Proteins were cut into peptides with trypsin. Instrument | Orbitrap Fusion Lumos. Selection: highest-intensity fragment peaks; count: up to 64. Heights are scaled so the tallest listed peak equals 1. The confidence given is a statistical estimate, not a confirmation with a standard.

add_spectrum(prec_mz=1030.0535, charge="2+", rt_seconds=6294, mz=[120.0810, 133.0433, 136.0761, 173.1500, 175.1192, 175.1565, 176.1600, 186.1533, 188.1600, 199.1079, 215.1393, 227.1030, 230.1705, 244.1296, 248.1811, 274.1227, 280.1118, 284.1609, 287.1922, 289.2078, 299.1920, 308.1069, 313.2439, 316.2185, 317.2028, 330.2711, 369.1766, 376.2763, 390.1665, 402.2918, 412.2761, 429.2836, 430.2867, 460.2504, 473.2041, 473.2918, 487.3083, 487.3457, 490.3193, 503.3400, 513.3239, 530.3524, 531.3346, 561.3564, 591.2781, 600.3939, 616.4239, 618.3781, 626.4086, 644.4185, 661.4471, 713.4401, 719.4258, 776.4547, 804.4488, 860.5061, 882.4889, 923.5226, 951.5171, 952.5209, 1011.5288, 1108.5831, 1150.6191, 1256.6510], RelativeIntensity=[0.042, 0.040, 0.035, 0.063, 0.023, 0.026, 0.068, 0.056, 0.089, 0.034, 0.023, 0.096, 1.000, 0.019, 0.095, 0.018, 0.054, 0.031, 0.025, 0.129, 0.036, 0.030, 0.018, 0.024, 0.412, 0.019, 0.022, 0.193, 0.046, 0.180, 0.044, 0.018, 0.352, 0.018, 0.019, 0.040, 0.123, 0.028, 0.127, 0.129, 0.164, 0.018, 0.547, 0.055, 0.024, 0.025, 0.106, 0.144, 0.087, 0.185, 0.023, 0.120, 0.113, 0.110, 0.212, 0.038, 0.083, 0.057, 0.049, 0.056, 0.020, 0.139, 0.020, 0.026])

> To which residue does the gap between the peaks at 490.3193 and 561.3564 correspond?
The match is alanine (A): gap 71.0371, residue mass 71.0371.

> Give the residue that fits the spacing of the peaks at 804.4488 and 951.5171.
With a residue mass of 147.0684, phenylalanine (F) matches the gap of 147.0683.

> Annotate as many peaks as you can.
mz,ion
376.2763,y1
490.3193,y2
561.3564,y3
618.3781,y4
719.4258,y5
882.4889,y6
1011.5288,y7
1108.5831,y8
317.2028,b1
430.2867,b2
531.3346,b3
644.4185,b4
804.4488,b5
951.5171,b6
473.2918,y2-NH3
412.2761,b2-H2O
513.3239,b3-H2O
626.4086,b4-H2O
289.2078,a1
402.2918,a2
503.3400,a3
616.4239,a4
776.4547,a5
923.5226,a6
199.1079,internal PE-CO
215.1393,internal LT
227.1030,internal PE
274.1227,internal IC[Carbamidomethyl]
280.1118,internal C[Carbamidomethyl]F-CO
308.1069,internal C[Carbamidomethyl]F
390.1665,internal PEY
120.0810,F immonium
133.0433,C(cam) immonium
136.0761,Y immonium
230.1705,whole tag
952.5209,b6+i

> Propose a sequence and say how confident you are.
[TMT6plex]-SLTIC[Carbamidomethyl]FPEYTGANK[TMT6plex]
Match probability: 0.99

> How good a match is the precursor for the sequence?
By calculation the m/z is 1030.0504, which means an error of +3.1 ppm.

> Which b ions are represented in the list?
b1, b2, b3, b4, b5 and b6.

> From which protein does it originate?
Guanine nucleotide-binding protein G(i) subunit alpha-2 (Gnai2, P08752), residues 283 to 296.